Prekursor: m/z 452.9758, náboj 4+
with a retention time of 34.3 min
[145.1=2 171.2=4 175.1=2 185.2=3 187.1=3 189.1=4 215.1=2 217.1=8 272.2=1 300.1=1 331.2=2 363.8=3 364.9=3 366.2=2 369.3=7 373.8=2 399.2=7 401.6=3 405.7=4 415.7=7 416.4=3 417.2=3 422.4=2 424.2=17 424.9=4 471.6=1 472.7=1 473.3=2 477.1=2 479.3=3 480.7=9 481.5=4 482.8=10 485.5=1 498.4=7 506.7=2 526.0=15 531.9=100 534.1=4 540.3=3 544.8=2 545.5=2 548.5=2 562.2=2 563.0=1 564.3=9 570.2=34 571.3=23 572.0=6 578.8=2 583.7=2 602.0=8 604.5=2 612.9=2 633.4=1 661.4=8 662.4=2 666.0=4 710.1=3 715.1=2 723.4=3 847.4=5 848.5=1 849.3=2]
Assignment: TDFDKNKIWYEH[+57.0215]R
Posterior probability: 90%
Close rivals: none
Modified residues: carbamidomethylation on H12
Molecular formula: C82H117N23O24
Theoretical neutral mass: 1807.8642 Da
Intensity explained: 65%
Bond coverage: 11 of 12
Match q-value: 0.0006
Source protein: Isocitrate dehydrogenase [NADP], mitochondrial (Idh2, P54071)
Location: 276-288
Measured neutral mass: 1807.874 Da
Order not shown by the fragments: H12-R13
Peak labels:
  189.1 a2+
  217.1 b2+
  369.3 y2+
  424.2 y5++
  479.3 b4+
  480.7 y6++
  482.8 y10+++
  498.4 y3+
  526.0 y11-H2O+++ or y11-NH3+++
  531.9 y11+++
  544.8 y7++
  564.3 y12-H2O+++ or y12-NH3+++
  570.2 y12+++
  602.0 y8++
  661.4 y4+
  662.4 y4+ 13C
  666.0 y9++
  723.4 y10++
  847.4 y5+
  848.5 y5+ 13C

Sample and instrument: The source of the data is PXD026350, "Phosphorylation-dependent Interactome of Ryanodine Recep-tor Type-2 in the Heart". The sample analysed here came from Mus musculus. Recorded for this sample: material: heart ventricle lysate. Proteins were digested with trypsin. Mass spectrometer: LTQ Orbitrap Discovery. Fragmentation method: CID. Expect fragment mass errors of up to 0.5 m/z.